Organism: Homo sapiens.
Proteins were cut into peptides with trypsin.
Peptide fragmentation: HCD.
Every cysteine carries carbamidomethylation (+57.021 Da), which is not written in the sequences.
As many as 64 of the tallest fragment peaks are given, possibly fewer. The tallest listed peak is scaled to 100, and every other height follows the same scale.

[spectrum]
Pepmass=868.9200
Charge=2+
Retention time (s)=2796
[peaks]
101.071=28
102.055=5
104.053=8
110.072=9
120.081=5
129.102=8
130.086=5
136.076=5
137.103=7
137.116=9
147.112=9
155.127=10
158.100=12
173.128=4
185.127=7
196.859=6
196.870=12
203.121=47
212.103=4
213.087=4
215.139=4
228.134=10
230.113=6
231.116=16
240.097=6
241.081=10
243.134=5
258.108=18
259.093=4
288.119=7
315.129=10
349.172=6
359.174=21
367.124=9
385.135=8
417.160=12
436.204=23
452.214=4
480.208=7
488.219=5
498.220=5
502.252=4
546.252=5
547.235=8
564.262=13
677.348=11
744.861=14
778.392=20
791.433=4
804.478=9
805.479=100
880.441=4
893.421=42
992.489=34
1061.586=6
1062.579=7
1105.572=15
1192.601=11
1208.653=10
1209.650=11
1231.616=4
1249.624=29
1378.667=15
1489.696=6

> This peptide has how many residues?
16 residues in total.

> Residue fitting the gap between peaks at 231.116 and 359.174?
gap=128.058; residue=glutamine (Q); residue mass=128.059

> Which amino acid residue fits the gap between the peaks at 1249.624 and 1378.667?
The residue matching the gap of 129.043 is glutamate (E), residue mass 129.043.

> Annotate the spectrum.
immonium Q at 101.071; immonium E at 102.055; immonium M at 104.053; y1-H2O at 129.102; y1-NH3 at 130.086; y1 at 147.112; a2 at 203.121; int. TL at 215.139; int. VQ at 228.134; int. QE-CO at 230.113; b2 at 231.116; int. QE-H2O at 240.097; int. QE at 258.108; int. QEG at 315.129; y3 at 349.172; b3 at 359.174; y4 at 436.204; b4 at 488.219; y5-H2O at 546.252; y5-NH3 at 547.235; y5 at 564.262; y6 at 677.348; y14-H2O^2 at 744.861; y7 at 778.392; y8 at 893.421; y9 at 992.489; y10 at 1105.572; y11 at 1192.601; y12-H2O at 1231.616; y12 at 1249.624; y13 at 1378.667; y14-NH3 at 1489.696

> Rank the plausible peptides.
MVQEGSLVDTLQSSDK (0.99)

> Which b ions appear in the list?
b2, b3 and b4.

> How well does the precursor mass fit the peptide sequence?
The calculated value is m/z 868.9222, and the resulting error is -2.5 ppm.

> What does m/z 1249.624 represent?
The peak at m/z 1249.624 is the ion y12, which here means the last 12 residues (GSLVDTLQSSDK), charge 1+.